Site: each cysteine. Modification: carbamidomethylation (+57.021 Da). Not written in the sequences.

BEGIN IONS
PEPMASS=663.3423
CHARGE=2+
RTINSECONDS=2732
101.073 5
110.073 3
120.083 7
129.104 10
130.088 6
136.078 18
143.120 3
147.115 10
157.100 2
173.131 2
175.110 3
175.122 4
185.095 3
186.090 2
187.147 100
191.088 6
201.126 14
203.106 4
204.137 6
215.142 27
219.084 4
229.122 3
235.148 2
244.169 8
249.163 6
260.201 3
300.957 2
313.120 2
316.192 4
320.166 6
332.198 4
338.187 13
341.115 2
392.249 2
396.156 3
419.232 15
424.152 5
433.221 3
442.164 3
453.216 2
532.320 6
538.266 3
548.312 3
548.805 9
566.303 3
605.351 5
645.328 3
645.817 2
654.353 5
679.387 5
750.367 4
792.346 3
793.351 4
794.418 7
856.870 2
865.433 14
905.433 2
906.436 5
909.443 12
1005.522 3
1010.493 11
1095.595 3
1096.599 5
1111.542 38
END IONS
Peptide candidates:
1. TITTDDFLSQGK	0.99
Molecular formula: C57H92N14O22; Calculated monoisotopic mass: 1324.6511 Da; Error: +14.3 ppm; Matched intensity: 62%; Cleavages seen: 10 of 11; From protein: Dihydroorotase (pyrC, A0A1D2LDK1); Residues: 390-401; Measured neutral mass: 1324.670 Da; Order not shown by the fragments: T1-I2
Interpreted peaks:
187.147  a2
1111.542  y10
215.142  b2
419.232  y4
201.126  int LS
909.443  y8
1010.493  y9
129.104  y1-H2O
147.115  y1
794.418  y7
120.083  F immonium
204.137  y2
130.088  y1-NH3
532.320  y5
679.387  y6
101.073  Q immonium
316.192  b3
332.198  y3
203.106  int TT
185.095  int TT-H2O
175.110  int TT-CO
173.131  int LS-CO
186.090  int QG

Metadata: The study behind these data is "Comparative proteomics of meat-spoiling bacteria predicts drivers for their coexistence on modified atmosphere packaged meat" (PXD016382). Sample details: material: bacterial cells; medium: meat simulation medium; time: exponential growth phase. Proteolytic enzyme: trypsin. Fragmentation: HCD; instrument: Q Exactive HF-X.